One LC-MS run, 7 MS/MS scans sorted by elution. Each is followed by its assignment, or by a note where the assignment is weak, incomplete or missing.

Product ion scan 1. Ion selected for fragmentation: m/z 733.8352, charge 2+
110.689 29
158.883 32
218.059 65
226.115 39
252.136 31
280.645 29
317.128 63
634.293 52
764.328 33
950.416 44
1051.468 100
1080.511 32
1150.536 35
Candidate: GC(+57.02)VVTSVESNSN(+0.98)GR
Probability: 0.35
Not ruled out: GC(+57.02)VVTSVESN(+0.98)SNGR (0.15)
Positional isomers that this scan does not fully resolve.
What each peak is for the leading candidate: b2 218.059, b3 317.128, y7 764.328, y9 950.416, y10 1051.468, y11 1150.536

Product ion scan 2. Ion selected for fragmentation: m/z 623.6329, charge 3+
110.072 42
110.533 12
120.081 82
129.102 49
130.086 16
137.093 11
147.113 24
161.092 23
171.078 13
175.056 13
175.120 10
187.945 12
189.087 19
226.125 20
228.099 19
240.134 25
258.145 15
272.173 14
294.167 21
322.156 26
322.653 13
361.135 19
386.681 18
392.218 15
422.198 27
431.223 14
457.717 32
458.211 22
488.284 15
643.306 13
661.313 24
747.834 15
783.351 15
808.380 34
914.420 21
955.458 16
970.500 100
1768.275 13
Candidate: HRHPDEAAFFDT(-18.01)ASTGK
Probability: 0.45
Not ruled out: HRHPDEAAFFD(-18.01)TASTGK (0.20); HRHPDEAAFFDTAST(-18.01)GK (0.15); HRHPDEAAFFDTAS(-18.01)TGK (0.10)
Positional isomers that this scan does not fully resolve.
What each peak is for the leading candidate: immonium H 110.072, immonium F 120.081, y1-H2O 129.102, y1-NH3 130.086, y1 147.113, int ST-CO 161.092, int ST-H2O 171.078, int ST 189.087, b2 294.167, b5²⁺ 322.156, y7-NH3²⁺ 322.653, b6²⁺ 386.681, y4 392.218, b7²⁺ 422.198, b3 431.223, b8²⁺ 457.717, b5 643.306, y7 661.313, y8 808.380, b8 914.420, y9 955.458

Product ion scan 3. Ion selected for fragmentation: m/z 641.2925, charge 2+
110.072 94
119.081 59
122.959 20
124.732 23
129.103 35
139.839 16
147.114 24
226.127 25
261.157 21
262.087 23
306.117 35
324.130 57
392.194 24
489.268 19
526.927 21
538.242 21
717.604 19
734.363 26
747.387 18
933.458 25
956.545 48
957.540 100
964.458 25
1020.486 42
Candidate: TC(+57.02)SAQGVWMNK
Probability: 0.99
Not ruled out: nothing close
Molecular formula: C53H84N16O17S2 | Error: +4.9 ppm | Bonds covered: 6 of 10
What each peak is: y1-H2O 129.103, y1 147.114, y2 261.157, b2 262.087, y3 392.194, y6 734.363, y8 933.458, y9 1020.486

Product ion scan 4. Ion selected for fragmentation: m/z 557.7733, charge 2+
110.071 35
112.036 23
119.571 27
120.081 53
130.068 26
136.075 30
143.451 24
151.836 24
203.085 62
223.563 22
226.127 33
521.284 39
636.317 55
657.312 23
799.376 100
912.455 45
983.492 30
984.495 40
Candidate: MALYDFQAR
Probability: 0.99
Not ruled out: nothing close
Molecular formula: C50H75N13O14S | Error: +3.9 ppm | Bonds covered: 5 of 8
What each peak is: immonium F 120.081, immonium Y 136.075, b2 203.085, y4 521.284, y5 636.317, y6 799.376, y7 912.455, y8 983.492

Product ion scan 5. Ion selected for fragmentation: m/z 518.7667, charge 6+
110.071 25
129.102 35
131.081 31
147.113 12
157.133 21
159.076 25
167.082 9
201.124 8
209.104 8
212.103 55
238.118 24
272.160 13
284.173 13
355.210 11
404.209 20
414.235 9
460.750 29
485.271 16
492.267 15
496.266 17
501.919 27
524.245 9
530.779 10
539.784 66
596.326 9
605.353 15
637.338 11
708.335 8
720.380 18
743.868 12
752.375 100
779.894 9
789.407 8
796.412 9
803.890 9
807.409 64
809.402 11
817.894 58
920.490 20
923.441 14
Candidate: KVADALTN(-17.03)AVAHVDDMPNALSALSDLHAHK
Probability: 0.65
Not ruled out: nothing close
What each peak is: immonium H 110.071, y1-H2O 129.102, int SA-CO 131.081, y1 147.113, int SA 159.076, int LS 201.124, int AH 209.104, int PN 212.103, int ALS 272.160, y2 284.173, y3 355.210, y7²⁺ 404.209, b4 414.235, y8²⁺ 460.750, b5 485.271, y4 492.267, y9²⁺ 496.266, b15³⁺ 501.919, y10-H2O²⁺ 530.779, y10²⁺ 539.784, y11²⁺ 596.326, y5 605.353, y6 720.380, b15-NH3²⁺ 743.868, b15²⁺ 752.375, y7-H2O 789.407, b8 796.412, y7 807.409, b16²⁺ 817.894, y8 920.490, b18²⁺ 923.441

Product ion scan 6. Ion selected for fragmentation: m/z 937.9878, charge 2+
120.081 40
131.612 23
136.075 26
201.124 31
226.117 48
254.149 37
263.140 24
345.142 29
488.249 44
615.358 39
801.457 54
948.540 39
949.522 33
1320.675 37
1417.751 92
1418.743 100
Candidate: LSAADPGSDLFSVQALQR
Probability: 0.90
Not ruled out: nothing close
Molecular formula: C81H131N23O28 | Error: +4.1 ppm | Bonds covered: 6 of 17
What each peak is: immonium F 120.081, b2 201.124, b3-H2O 254.149, int SAAD 345.142, y5 615.358, y7 801.457, y8 948.540, y12 1320.675, y13 1417.751, y13 M+1 1418.743

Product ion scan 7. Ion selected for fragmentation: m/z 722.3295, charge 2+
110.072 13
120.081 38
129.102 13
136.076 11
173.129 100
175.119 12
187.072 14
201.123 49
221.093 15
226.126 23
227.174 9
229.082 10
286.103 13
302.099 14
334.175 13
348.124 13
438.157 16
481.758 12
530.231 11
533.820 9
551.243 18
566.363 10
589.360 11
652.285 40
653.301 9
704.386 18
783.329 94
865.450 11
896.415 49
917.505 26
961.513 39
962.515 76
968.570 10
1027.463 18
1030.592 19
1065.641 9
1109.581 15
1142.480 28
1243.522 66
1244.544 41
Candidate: TVTDMLM(+31.99)TIC(+57.02)AR
Probability: 0.35
Not ruled out: nothing close
What each peak is: a2 173.129, y1 175.119, b2 201.123, b5-H2O 530.231, y6 783.329, y7 896.415, y8 1027.463, y9 1142.480, y10 1243.522

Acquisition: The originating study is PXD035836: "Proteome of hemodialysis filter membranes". organism=Homo sapiens. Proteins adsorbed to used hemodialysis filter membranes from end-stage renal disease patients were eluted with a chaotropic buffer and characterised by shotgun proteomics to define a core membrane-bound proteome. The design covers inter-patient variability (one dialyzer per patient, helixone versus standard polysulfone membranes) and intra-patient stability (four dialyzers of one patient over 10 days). Sample conditions: material: hemodialysis membrane eluate; clinical group: end stage renal disease; treatment: hemodialysis; extract: chaotropic buffer elution; time: day 9; method: Orbitrap Exploris 480 with FAIMS. The protease here was trypsin. Fragmentation | HCD.